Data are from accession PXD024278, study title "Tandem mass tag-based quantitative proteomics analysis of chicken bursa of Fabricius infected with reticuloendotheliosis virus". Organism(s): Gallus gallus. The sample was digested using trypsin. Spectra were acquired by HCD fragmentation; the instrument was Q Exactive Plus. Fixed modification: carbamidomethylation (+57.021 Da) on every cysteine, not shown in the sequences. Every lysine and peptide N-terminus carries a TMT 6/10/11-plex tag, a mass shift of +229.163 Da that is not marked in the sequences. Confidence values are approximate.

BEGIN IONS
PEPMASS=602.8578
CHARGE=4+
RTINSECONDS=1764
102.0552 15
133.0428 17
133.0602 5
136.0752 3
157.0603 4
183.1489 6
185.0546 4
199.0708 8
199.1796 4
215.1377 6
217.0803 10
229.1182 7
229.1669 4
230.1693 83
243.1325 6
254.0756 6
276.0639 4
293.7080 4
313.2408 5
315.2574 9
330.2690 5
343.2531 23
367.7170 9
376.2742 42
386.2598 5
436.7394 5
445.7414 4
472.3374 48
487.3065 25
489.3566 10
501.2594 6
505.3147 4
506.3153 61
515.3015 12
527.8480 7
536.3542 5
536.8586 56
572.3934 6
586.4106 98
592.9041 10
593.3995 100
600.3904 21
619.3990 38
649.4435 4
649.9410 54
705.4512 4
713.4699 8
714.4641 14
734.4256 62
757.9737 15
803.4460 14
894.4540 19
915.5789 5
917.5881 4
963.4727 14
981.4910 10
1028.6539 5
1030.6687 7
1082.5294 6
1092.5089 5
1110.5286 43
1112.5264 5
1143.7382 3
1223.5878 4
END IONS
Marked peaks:
- 376.2742: y(1)
- 489.3566: y(2)
- 586.4106: y(3)
- 293.7080: y(3)^2+
- 472.3374: y(4)^2+
- 536.8586: y(5)^2+
- 593.3995: y(6)^2+
- 649.9410: y(7)^2+
- 714.4641: y(8)^2+
- 757.9737: y(9)^2+
- 343.2531: b(1)
- 506.3153: b(2)
- 619.3990: b(3)
- 734.4256: b(4)
- 894.4540: b(5)
- 981.4910: b(6)
- 1110.5286: b(7)
- 527.8480: y(5)-H2O^2+
- 705.4512: y(8)-H2O^2+
- 963.4727: b(6)-H2O
- 1092.5089: b(7)-H2O
- 315.2574: a(1)
- 1082.5294: a(7)
- 199.0708: int(SE-H2O)
- 215.1377: int(EI-CO)
- 217.0803: int(SE)
- 229.1182: int(ID)
- 243.1325: int(EI)
- 276.0639: int(DC)
- 487.3065: int(EK)
- 600.3904: int(LEK)
- 713.4699: int(ILEK)
- 102.0552: immonium E
- 133.0428: immonium C(cam)
- 136.0752: immonium Y
- 230.1693: tag ion
Suggested sequence: IYIDCSEILEKPIK
Probability: 0.99
Lower-ranked matches: none in contention
Molecular formula: C102[13C]12H189N20[15N]3O30S; Calculated monoisotopic mass: 2407.4005 Da; Explained intensity: 86%; Species: Gallus gallus; Residues the ladder does not order: none